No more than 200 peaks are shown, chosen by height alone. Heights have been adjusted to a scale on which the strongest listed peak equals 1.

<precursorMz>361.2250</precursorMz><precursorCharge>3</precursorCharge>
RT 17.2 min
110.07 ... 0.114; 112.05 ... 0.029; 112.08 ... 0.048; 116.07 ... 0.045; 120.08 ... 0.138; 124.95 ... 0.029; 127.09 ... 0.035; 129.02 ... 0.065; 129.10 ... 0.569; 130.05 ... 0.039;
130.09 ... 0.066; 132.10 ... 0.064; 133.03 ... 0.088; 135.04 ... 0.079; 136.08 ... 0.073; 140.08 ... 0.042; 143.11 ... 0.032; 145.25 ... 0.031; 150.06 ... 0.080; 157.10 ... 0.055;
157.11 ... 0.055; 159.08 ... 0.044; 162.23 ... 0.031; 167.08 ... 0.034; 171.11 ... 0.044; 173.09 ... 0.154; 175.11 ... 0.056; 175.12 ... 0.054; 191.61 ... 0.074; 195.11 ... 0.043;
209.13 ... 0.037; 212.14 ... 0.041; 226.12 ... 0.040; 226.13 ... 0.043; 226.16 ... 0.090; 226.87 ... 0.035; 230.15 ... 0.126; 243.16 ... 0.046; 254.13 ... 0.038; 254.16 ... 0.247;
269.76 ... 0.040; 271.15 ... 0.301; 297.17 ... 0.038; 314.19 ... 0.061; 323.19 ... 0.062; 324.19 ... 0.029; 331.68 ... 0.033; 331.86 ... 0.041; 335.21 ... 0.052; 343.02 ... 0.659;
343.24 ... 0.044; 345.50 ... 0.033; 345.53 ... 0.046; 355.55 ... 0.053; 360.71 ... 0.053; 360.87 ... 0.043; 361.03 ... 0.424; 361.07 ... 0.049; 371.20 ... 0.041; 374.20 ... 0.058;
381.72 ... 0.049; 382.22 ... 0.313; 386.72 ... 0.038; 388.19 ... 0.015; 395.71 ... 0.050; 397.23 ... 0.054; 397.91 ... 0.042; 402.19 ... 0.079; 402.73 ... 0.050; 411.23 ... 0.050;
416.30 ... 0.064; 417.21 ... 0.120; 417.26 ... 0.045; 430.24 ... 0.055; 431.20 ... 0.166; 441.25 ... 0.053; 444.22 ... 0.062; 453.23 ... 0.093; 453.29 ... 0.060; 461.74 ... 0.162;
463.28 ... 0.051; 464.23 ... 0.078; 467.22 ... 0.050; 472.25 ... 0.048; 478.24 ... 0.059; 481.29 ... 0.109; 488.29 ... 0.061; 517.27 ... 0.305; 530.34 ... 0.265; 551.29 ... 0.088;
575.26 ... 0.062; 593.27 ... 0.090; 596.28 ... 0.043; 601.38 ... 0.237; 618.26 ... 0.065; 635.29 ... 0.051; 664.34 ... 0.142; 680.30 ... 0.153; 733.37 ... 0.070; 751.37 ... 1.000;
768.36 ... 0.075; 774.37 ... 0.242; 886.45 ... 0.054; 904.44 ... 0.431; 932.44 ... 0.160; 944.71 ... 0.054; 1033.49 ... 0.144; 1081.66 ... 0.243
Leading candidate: RPQVANKRL [strong, 90%]
Modified residues: none
Calculated monoisotopic mass: 1080.6516 Da
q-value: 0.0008
Source protein: Probable tRNA (uracil-O(2)-)-methyltransferase (TRMT44, Q8IYL2)
Residues: 30-38
Taxon: Homo sapiens
Order not fixed by the main ion series: K7-R8
Matched peaks: y1 132.10; y3 416.30; y4 530.34; y5 601.38; y8^2 463.28; b2 254.16; b3 382.22; b3^2 191.61; b4 481.29; a4 453.29; precursor 1081.66

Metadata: Taxonomy: Homo sapiens. Protease: none. The mass spectrometer used for acquisition was Orbitrap Ascend.